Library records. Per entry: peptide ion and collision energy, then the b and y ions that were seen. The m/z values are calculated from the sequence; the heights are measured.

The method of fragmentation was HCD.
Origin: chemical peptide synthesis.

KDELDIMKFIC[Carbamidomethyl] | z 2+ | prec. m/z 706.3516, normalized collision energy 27
179.048/100 y1
244.129/20 b2
292.133/57 y2
373.172/11 b3
439.201/18 y3
486.256/13 b4
487.255/4 b8²⁺
560.789/39 b9²⁺
567.296/19 y4
601.283/24 b5
617.331/59 b10²⁺
698.336/33 y5
714.367/19 b6
811.420/11 y6
845.407/18 b7
926.447/13 y7
973.502/17 b8
1039.531/5 y8
1120.571/16 b9
1168.574/7 y9
1233.655/18 b10
1283.601/13 y10

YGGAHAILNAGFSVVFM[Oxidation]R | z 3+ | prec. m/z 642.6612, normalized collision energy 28
175.119/7 y1
284.649/2 y4²⁺
322.154/5 y2
334.183/5 y5²⁺
377.699/2 y6²⁺
449.233/16 b9²⁺
451.234/8 y7²⁺
469.223/48 y3
484.751/15 b10²⁺
486.210/4 b5
513.262/17 b11²⁺
557.247/10 b6
568.291/100 y4
586.796/6 b12²⁺
630.312/11 b13²⁺
667.360/41 y5
670.331/18 b7
679.846/2 b14²⁺
754.392/81 y6
783.415/23 b8
897.458/23 b9
901.460/17 y7
958.482/22 y8
968.495/19 b10
1025.516/60 b11
1029.519/5 y9
1172.585/8 b12
1259.617/4 b13

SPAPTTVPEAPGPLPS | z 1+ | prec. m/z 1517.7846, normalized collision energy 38
185.092/27 b2
203.103/100 y2
256.129/44 b3
316.187/4 y3
353.182/23 b4
413.239/11 y4
454.230/9 b5
470.261/10 y5
555.277/8 b6
567.314/86 y6
638.351/17 y7
654.346/7 b7
864.446/3 y9